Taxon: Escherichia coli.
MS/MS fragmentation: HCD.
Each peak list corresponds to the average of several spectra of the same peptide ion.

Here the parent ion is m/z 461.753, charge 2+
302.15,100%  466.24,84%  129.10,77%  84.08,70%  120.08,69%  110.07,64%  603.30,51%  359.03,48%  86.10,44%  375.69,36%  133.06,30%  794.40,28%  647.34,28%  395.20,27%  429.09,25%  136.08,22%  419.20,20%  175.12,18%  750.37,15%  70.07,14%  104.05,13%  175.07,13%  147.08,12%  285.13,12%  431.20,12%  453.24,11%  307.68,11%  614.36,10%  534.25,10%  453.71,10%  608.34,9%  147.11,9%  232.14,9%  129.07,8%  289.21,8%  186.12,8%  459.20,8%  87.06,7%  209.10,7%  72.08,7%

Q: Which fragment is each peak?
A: y1 175.12; y4 534.25; y5 647.34; y6 794.40; precursor-NH3++ 453.24; immonium K-NH3 84.08; immonium L/I 86.10; immonium F 120.08

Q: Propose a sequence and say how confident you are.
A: {"KFIETER": "very strong, 99%"}

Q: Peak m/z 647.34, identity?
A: m/z 647.34 is assigned as y5, that is, the last 5 residues (IETER), charge 1+.

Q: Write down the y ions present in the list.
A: y1, y4, y5 and y6.

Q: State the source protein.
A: Uncharacterized protein YcgB (ycgB, P29013), residues 77 to 83.